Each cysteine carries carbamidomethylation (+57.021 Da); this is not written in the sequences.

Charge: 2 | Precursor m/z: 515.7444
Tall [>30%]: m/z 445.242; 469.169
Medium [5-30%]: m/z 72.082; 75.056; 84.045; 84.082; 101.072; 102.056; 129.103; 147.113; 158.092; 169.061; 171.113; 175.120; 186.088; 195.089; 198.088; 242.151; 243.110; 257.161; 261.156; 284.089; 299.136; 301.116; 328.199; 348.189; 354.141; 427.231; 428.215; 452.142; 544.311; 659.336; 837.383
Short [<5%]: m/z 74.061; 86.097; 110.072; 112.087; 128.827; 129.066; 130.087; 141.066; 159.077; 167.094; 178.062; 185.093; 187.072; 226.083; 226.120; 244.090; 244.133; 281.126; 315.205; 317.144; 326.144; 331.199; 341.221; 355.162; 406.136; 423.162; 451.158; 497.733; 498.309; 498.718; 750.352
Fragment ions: immonium V at 72.082 | immonium E-H2O at 84.045 | immonium K-NH3 at 84.082 | immonium Q at 101.072 | a1 at 102.056 | y1-H2O at 129.103 | y1-NH3 at 130.087 | y1 at 147.113 | internal GQ-CO at 158.092 | a2 at 159.077 | b2-H2O at 169.061 | internal PS at 185.093 | internal GQ at 186.088 | b2 at 187.072 | b3-H2O at 226.083 | internal GGQ at 243.110 | b3 at 244.090 | y2-NH3 at 244.133 | y2 at 261.156 | internal PSN-H2O at 281.126 | internal PSN at 299.136 | internal GQD at 301.116 | y3 at 348.189 | b4-H2O at 354.141 | y4-H2O at 427.231 | y4-NH3 at 428.215 | y4 at 445.242 | b5-H2O at 469.169 | y5 at 544.311 | y6 at 659.336
Candidate sequences:
1. EGGQDVPSNK (confidence 99%)
PTMs: none; Precursor error: +1.5 ppm; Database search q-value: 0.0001; Source protein: F-box-like/WD repeat-containing protein TBL1XR1 (TBL1XR1, Q9BZK7); Protein positions: 217-226; Taxon: Homo sapiens; Stretches of unproven order: E1-G2

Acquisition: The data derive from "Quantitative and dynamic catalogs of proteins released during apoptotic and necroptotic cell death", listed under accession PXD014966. The material is from Homo sapiens. Sample conditions: time: 7 h; method: label-free. The proteins had been digested by trypsin. Fragmentation technique: HCD.